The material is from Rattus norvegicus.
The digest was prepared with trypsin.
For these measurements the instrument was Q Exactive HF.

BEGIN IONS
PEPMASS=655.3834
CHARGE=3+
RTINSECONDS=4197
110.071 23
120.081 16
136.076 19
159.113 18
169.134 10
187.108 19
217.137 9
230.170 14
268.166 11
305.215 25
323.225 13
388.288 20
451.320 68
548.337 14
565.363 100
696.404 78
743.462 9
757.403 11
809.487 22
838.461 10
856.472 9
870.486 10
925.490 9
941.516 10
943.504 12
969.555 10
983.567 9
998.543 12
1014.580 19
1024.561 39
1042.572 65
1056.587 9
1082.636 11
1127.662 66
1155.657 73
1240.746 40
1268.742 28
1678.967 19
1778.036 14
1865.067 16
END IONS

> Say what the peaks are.
y1+ 451.320
y2+ 565.363
y3+ 696.404
y4+ 809.487
y12+ 1678.967
y13+ 1778.036
y14+ 1865.067
b2+ 187.108
b9+ 941.516
b10+ 1042.572
b11+ 1155.657
b12+ 1268.742
y2-NH3+ 548.337
b3-H2O+ 268.166
b10-H2O+ 1024.561
a2+ 159.113
a10+ 1014.580
a11+ 1127.662
a12+ 1240.746
intact tag 305.215

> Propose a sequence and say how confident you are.
1. VSVTIRPGMTLLMNK(tmtpro) (99%)

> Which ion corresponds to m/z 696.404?
The ion observed at m/z 696.404 is y3+. It represents the last 3 residues (MNK), charge 1+.

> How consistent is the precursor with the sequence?
Calculated m/z: 655.3834; error: 0.0 ppm.

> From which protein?
D-dopachrome decarboxylase (Ddt, P80254), residues 38 to 52.